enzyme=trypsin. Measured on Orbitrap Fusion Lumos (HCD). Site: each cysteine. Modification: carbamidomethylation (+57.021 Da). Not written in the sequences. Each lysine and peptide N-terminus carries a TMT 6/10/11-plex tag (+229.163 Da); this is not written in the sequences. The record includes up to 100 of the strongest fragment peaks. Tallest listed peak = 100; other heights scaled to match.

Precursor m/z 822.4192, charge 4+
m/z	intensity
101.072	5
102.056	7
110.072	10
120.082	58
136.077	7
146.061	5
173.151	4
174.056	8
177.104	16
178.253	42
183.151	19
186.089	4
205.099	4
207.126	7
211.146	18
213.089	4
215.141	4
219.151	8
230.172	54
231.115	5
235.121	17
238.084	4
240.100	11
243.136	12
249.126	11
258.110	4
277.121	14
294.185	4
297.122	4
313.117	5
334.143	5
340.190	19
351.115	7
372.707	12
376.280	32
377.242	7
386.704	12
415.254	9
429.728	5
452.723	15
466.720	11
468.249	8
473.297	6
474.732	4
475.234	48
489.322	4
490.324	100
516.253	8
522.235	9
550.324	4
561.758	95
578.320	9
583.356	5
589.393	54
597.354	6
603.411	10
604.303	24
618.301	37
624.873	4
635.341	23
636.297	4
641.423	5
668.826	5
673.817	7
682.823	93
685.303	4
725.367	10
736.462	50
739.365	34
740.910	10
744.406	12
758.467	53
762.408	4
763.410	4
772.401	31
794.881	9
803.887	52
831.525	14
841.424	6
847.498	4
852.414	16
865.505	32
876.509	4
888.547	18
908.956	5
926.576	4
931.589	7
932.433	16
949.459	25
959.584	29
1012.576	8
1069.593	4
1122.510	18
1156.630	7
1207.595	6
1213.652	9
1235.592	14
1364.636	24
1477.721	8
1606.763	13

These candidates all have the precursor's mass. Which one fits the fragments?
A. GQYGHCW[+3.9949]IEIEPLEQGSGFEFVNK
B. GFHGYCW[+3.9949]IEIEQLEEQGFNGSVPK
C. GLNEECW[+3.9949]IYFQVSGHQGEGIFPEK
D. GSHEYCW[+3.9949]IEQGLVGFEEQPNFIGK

Answer: A

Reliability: 0.90
Marked peaks: 376.280 y1; 490.324 y2; 589.393 y3; 736.462 y4; 865.505 y5; 1012.576 y6; 1069.593 y7; 1156.630 y8; 1213.652 y9; 415.254 b2; 578.320 b3; 635.341 b4; 772.401 b5; 386.704 b5²⁺; 932.433 b6; 466.720 b6²⁺; 1122.510 b7; 561.758 b7²⁺; 1235.592 b8; 618.301 b8²⁺; 1364.636 b9; 682.823 b9²⁺; 1477.721 b10; 739.365 b10²⁺; 1606.763 b11; 803.887 b11²⁺; 852.414 b12²⁺; 908.956 b13²⁺; 473.297 y2-NH3; 847.498 y5-H2O; 673.817 b9-H2O²⁺; 794.881 b11-H2O²⁺; 550.324 a3; 744.406 a5; 1207.595 a8; 177.104 GF-CO internal; 183.151 PL-CO internal; 186.089 QG internal; 205.099 GF internal; 211.146 PL internal; 215.141 IE-CO internal; 240.100 EQ-H2O internal; 243.136 IE internal; 249.126 FE-CO internal; 258.110 EQ internal; 277.121 FE internal; 334.143 GFE internal; 340.190 IEP internal; 351.115 CW[+3.9949] internal; 468.249 PLEQ internal; 101.072 immonium Q; 102.056 immonium E; 110.072 immonium H; 120.082 immonium F; 136.077 immonium Y; 230.172 cleaved tag